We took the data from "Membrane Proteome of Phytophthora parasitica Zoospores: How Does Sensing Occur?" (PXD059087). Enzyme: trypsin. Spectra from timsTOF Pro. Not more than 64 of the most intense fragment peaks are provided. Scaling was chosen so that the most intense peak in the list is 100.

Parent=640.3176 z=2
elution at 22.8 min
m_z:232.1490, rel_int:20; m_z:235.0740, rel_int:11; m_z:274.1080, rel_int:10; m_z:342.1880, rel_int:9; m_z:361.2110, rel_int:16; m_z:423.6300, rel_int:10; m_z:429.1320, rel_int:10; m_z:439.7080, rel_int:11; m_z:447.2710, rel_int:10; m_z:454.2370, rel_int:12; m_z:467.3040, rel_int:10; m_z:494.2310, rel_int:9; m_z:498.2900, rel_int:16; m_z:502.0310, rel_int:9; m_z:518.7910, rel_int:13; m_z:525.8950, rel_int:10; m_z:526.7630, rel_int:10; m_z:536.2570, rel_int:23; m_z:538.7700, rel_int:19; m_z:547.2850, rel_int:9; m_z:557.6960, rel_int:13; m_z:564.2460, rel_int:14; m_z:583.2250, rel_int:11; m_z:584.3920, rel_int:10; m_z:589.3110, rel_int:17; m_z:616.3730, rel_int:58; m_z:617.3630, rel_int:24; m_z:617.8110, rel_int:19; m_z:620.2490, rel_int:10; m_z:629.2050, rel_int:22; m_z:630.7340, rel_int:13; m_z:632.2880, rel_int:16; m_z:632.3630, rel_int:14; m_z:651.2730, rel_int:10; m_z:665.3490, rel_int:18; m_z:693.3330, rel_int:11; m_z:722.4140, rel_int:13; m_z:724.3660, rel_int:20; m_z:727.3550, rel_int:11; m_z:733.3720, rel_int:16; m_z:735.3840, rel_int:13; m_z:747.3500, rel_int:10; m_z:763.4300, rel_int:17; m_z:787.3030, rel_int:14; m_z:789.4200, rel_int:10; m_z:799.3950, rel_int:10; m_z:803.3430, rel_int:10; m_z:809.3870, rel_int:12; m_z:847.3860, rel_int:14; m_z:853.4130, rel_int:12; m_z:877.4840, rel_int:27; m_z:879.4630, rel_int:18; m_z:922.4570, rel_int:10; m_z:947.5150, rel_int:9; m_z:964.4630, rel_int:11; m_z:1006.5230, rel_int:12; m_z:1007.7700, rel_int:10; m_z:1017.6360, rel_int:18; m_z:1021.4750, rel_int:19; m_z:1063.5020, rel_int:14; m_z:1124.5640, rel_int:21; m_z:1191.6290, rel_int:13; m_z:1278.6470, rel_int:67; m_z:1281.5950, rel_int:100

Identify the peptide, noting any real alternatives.
ADSENFGVVDVK
Est. probability: 99%

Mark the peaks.
361.2110 y3; 616.3730 y6; 763.4300 y7; 877.4840 y8; 1006.5230 y9; 547.2850 y10++; 274.1080 b3; 538.7700 y10-NH3++

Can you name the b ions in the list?
b3.

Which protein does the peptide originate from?
Serine/threonine-protein phosphatase 2A catalytic subunit B (AM588_10011685, A0A0W8DMD7), residues 223 to 234 (not unique: other genes encoding it, 2).

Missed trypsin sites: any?
None.